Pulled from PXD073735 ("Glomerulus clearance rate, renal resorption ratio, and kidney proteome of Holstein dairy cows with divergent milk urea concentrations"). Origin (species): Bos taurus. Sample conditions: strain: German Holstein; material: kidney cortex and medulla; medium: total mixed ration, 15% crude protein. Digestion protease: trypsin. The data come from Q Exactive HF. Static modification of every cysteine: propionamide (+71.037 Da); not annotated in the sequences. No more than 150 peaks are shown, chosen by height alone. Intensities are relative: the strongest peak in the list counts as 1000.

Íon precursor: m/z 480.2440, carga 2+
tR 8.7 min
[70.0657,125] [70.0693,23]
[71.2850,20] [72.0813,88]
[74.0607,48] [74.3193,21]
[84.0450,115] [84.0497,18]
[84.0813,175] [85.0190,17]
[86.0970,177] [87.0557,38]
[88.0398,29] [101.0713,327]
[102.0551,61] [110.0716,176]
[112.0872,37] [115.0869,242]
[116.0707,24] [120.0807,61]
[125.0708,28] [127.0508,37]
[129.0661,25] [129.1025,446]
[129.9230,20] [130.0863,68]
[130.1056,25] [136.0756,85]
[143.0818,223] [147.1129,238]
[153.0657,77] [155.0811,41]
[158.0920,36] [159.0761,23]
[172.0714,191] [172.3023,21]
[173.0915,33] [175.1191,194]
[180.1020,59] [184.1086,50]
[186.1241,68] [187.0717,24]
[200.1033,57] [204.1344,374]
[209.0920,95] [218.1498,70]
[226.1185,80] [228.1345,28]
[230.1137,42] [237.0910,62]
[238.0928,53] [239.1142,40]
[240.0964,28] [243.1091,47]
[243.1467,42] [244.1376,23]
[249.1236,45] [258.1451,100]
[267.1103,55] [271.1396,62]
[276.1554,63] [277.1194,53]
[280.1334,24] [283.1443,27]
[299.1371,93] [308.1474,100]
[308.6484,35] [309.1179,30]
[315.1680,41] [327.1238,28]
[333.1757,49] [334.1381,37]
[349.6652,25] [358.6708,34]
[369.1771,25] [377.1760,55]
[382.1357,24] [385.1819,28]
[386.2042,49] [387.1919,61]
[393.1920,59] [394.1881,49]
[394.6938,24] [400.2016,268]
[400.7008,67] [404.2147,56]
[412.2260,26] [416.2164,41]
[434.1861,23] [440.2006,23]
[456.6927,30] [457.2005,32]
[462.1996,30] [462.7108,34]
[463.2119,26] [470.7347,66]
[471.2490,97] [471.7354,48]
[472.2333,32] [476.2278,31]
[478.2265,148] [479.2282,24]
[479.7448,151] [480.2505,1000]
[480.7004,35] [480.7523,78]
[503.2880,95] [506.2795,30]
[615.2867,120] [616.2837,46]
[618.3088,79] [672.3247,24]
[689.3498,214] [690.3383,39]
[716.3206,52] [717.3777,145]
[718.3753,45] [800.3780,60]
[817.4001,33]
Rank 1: AAQADVQEK (very high)
Chemical formula: C39H66N12O16; Precursor mass error: +1.5 ppm; Cleavages seen: 7 of 8; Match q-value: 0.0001; Protein: FYVE and coiled-coil domain autophagy adaptor 1 (FYCO1, A0AAA9SH98); Position in protein: 1031-1039; Protein's organism: Bos taurus; Precursor neutral mass: 958.473 Da; Order not shown by the fragments: none
Peak identities: 72.08 [immonium V], 84.05 [immonium E-H2O], 84.08 [immonium K-NH3], 88.04 [immonium D], 101.07 [immonium Q], 102.06 [immonium E], 115.09 [a2], 125.07 [b2-H2O], 129.10 [y1-H2O], 130.09 [y1-NH3], 130.11 [y1-H2O isotope], 143.08 [b2], 147.11 [y1], 243.15 [a3], 258.15 [y2-H2O], 271.14 [b3], 276.16 [y2], 386.20 [y3-H2O], 387.19 [y3-NH3], 400.20 [y7-H2O 2+], 400.70 [y7-H2O 2+ isotope], 404.21 [y3], 457.20 [b5], 503.29 [y4], 618.31 [y5], 672.32 [y6-NH3], 689.35 [y6], 800.38 [y7-NH3], 817.40 [y7]